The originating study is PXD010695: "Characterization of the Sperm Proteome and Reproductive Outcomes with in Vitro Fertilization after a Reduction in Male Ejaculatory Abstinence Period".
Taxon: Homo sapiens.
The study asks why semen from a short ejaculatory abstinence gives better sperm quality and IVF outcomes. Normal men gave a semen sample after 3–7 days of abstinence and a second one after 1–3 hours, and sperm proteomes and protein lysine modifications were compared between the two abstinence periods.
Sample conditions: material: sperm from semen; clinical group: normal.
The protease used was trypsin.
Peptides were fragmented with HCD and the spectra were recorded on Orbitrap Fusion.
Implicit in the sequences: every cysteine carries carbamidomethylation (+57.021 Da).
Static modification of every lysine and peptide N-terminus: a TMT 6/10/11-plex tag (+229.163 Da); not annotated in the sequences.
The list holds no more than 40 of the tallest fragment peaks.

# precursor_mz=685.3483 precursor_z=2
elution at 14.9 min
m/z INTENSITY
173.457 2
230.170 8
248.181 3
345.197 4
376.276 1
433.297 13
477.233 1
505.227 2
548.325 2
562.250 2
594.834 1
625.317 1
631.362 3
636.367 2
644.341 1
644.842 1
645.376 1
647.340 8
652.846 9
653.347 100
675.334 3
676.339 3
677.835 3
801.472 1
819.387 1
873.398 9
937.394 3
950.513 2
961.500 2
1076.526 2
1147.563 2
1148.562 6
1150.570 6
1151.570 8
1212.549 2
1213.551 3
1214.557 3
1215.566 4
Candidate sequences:
  DCGIM(ox)DGK, high, 90%
Precursor error: +2.7 ppm | Backbone bonds with an ion: 7 of 7 | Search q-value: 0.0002 | From protein: Tubulin polymerization-promoting protein family member 2 (TPPP2, P59282) | Location: 36-43 | Organism: Homo sapiens
Labelled peaks: {"parent-CH4SO++": 653.347, "y_2": 433.297, "b_6-CH4SO": 873.398, "a_4": 647.340, "tag ion": 230.170, "b_1": 345.197, "parent-H2O++": 676.339, "b_6": 937.394, "y_4-CH4SO": 631.362, "b_4": 675.334, "y_3": 548.325, "y_7-CH4SO": 961.500, "b_2": 505.227, "b_3": 562.250, "y_6-CH4SO": 801.472, "a_2": 477.233, "y_1": 376.276}